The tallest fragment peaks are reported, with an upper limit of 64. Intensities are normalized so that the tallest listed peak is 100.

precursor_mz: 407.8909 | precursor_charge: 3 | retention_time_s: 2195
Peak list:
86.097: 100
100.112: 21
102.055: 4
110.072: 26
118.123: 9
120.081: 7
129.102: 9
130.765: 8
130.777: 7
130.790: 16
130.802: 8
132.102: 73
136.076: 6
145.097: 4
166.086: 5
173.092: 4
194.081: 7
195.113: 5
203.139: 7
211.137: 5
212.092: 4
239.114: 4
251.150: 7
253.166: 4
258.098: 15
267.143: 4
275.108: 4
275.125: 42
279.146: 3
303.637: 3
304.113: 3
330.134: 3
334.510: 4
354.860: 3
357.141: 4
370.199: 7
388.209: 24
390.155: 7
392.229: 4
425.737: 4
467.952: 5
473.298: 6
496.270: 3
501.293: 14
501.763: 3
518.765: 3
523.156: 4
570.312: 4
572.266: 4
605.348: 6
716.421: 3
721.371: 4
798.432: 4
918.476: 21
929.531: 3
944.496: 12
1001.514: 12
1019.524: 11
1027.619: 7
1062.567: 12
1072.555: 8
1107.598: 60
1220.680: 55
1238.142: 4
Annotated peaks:
  86.097 imm L/I
  110.072 imm H
  132.102 y1+
  145.097 internal TA-CO
  173.092 internal TA
  203.139 y2+
  251.150 b4++
  275.125 b2+
  304.113 internal SDT
  370.199 b3-H2O+
  388.209 b3+
  473.298 a4+
  501.293 b4+
  570.312 b5-H2O+
  716.421 b6+
  721.371 y7+
  918.476 b8+
  929.531 y9-H2O+
  1001.514 b9-H2O+
  1019.524 b9+
  1072.555 b10-H2O+
Best match: HHILSKSDTAL 0.99
Formula: C53H88N16O17
Bond coverage: 7 of 10
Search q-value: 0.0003
Neutral mass: 1220.651 Da
Residues whose order the peaks leave open: S5-K6, S7-D8

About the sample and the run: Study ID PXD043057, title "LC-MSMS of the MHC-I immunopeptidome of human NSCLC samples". The origin of the sample is Homo sapiens. Frozen tumor tissue homogenized in CHAPS lysis buffer; MHC I complexes immunoprecipitated with W6/32 antibody beads, acid-eluted, peptides desalted on C18 stage tips; label-free nanoLC-MS/MS (C18, positive mode) on Q Exactive HF or Orbitrap Exploris 480. Experimental condition: material: lung tumor tissue; clinical group: non-small cell lung carcinoma; extract: MHC class I immunoprecipitation (W6/32), eluted peptides. Peptides analyzed as is, no protease digest.